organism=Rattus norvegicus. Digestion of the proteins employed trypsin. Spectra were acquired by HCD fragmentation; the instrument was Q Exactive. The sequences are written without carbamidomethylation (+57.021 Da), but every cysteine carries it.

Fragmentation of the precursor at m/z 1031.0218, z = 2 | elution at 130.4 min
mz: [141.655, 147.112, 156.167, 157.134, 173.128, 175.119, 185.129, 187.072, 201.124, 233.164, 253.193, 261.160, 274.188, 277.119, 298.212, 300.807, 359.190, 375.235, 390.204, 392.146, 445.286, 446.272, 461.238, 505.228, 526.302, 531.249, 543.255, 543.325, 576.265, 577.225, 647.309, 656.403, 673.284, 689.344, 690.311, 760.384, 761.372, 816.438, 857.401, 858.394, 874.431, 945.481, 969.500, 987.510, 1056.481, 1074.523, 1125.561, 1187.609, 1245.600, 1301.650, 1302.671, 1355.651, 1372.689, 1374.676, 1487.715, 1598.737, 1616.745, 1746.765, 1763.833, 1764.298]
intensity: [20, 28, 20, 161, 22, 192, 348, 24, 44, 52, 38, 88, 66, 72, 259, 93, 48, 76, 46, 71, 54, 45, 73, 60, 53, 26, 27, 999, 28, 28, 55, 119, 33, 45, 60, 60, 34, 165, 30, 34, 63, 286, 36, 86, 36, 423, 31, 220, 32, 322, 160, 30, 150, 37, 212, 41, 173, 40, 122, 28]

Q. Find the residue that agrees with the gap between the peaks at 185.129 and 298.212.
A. Gap 113.083: leucine or isoleucine (L/I), residue mass 113.084.

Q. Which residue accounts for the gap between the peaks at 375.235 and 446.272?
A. gap=71.037; residue=alanine (A); residue mass=71.037

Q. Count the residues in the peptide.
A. 18 residues.

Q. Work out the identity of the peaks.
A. y1 +R (175.119) | y2 +V (274.188) | y3 +T (375.235) | y4 +A (446.272) | y5 +P (543.325) | y6 +I (656.403) | y7 +C (816.438) | y8 +E (945.481) | y9 +E (1074.523) | y10 +L (1187.609) | y11 +N (1301.650) | y12 +A (1372.689) | y13 +D (1487.715) | y14 +E (1616.745) | y15 +F (1763.833) | b2 +AI (185.129) | b3 +I (298.212) | b6 +FED (689.344) | b7 +A (760.384) | b8 +N (874.431) | b9 +L (987.510) | b11 +EE (1245.600) | y5-NH3 (526.302) | y12-NH3 (1355.651) | b8-NH3 (857.401) | b9-H2O (969.500) | b14-NH3 (1598.737) | a2 (157.134) | int TV-CO (173.128) | int DA (187.072) | int TV (201.124) | int IF-CO (233.164) | int IF (261.160) | int FE (277.119) | int IFE (390.204) | int FED (392.146) | int IFED (505.228)

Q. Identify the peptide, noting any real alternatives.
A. AIIFEDANLEECIPATVR
Reliability: 99%

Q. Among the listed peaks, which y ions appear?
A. y1, y2, y3, y4, y5, y6, y7, y8, y9, y10, y11, y12, y13, y14 and y15.

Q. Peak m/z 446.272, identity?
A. It is y4 at m/z 446.272: the last 4 residues (ATVR), charge 1+.

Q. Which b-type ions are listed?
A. b2, b3, b6, b7, b8, b9 and b11.

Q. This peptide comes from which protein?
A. 2-aminomuconic semialdehyde dehydrogenase (Aldh8a1, D3ZXY4), residues 260 to 277 (other genes whose proteins hold it: 1).